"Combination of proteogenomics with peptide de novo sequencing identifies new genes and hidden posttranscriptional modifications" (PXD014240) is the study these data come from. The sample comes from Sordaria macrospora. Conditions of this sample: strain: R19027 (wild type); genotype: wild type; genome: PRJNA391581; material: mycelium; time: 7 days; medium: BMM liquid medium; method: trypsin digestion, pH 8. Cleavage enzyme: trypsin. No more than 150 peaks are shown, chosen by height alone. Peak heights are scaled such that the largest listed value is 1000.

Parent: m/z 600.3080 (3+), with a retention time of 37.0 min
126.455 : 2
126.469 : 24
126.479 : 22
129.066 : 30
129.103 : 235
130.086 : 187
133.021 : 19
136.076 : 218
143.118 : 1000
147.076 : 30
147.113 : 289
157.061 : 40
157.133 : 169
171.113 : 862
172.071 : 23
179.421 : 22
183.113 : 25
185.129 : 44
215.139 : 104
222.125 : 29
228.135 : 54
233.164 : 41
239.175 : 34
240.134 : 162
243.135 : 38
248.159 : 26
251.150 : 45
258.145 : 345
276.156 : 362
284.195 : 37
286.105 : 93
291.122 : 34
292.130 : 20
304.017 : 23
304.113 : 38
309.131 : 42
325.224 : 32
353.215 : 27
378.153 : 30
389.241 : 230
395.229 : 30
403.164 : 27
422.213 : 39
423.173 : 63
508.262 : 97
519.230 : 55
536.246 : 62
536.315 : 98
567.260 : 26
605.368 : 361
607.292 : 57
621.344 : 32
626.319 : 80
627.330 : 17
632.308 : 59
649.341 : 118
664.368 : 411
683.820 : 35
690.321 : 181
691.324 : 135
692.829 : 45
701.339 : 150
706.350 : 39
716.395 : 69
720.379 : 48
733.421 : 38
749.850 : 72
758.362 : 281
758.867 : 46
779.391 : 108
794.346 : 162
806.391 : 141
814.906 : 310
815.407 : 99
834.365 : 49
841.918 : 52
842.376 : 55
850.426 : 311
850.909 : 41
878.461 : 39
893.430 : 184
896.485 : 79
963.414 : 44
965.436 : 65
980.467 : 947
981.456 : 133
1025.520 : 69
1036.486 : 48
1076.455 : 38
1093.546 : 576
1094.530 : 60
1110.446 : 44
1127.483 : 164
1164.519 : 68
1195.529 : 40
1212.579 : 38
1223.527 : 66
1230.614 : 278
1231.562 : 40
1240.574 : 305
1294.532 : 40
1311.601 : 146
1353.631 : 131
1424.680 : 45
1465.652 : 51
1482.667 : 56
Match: VALNGNHLSNDGAFIEK
Est. probability: 99%
Modified residues: none; Molecular formula: C78H123N23O26; Monoisotopic mass: 1797.9010 Da; Mass error: +0.7 ppm; Bonds covered: 14 of 16; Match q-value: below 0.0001; Protein: Sorting nexin MVP1 (SMACR_02076, A0A8S8ZVA5); Location: 469-485; Precursor neutral mass: 1797.902 Da
Fragment annotation: a2 = 143.118, y9 = 980.467, b2 = 171.113, y10 = 1093.546, y6 = 664.368, y2 = 276.156, y2-H2O = 258.145, y16^2 = 850.426, y15^2 = 814.906, y1 = 147.113, y14^2 = 758.362, y11 = 1230.614, y1-H2O = 129.103, y3 = 389.241, y1-NH3 = 130.086, y8 = 893.430, internal AL-CO = 157.133, y13^2 = 701.339, y15-NH3^2 = 806.391, y7 = 779.391, internal IE-CO = 215.139, y15^2 iso1 = 815.407, y4 = 536.315, y14-NH3^2 = 749.850, internal NGNH = 423.173, b13^2 = 632.308, y11-NH3^2 = 607.292, internal LN = 228.135, y16-NH3^2 = 841.918, y14^2 iso1 = 758.867, internal HL = 251.150, y13-NH3^2 = 692.829, internal AL = 185.129, internal GNH = 309.131, b7 = 706.350, internal GNHL = 422.213, internal IE = 243.135, y11-H2O = 1212.579, b3 = 284.195, internal GA = 129.066, internal NG = 172.071
Looks chimeric with: SSEYQPLFTK, charge 2, m/z 600.30; its peaks: y2 = 248.159, b3 = 304.113, y3 = 395.229, y5 = 605.368, y6 = 733.421, y7 = 896.485